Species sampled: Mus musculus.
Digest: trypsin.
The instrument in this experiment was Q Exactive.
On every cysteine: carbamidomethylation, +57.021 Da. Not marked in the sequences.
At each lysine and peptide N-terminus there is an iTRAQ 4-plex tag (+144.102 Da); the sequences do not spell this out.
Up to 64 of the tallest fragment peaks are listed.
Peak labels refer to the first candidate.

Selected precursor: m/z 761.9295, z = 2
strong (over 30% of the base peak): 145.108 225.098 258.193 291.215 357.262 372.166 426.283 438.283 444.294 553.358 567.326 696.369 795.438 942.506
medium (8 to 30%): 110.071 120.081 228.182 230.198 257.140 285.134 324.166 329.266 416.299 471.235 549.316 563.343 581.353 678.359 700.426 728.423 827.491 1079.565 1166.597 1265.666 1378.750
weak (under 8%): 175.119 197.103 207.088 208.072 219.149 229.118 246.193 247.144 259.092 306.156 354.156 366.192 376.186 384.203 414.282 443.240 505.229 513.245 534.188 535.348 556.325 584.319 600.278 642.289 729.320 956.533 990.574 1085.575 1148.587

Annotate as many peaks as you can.
291.215 y1+ +K
438.283 y2+ +F
567.326 y3+ +E
696.369 y4+ +E
795.438 y5+ +V
942.506 y6+ +F
1079.565 y7+ +H
1166.597 y8+ +S
1265.666 y9+ +V
258.193 b1+ +L
357.262 b2+ +V
444.294 b3+ +S
581.353 b4+ +H
728.423 b5+ +F
827.491 b6+ +V
956.533 b7+ +E
1085.575 b8+ +E
549.316 y3-H2O+
678.359 y4-H2O+
1148.587 y8-H2O+
426.283 b3-H2O+
563.343 b4-H2O+
230.198 a1+
329.266 a2+
416.299 a3+
553.358 a4+
700.426 a5+
197.103 internal-SH-CO
207.088 internal-SH-H2O
219.149 internal-FV-CO
225.098 internal-SH
229.118 internal-VE
247.144 internal-FV
257.140 internal-HF-CO
259.092 internal-EE
285.134 internal-HF
306.156 internal-VSH-H2O
324.166 internal-VSH
354.156 internal-SHF-H2O
372.166 internal-SHF
376.186 internal-FVE
384.203 internal-HFV
471.235 internal-VSHF
505.229 internal-FVEE
513.245 internal-HFVE
110.071 immonium H
120.081 immonium F
145.108 cleaved tag

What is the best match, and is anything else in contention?
1. LVSHFVEEFK [0.99]

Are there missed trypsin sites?
None present.

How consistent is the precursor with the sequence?
m/z calculated: 761.9290. Resulting error: +0.6 ppm.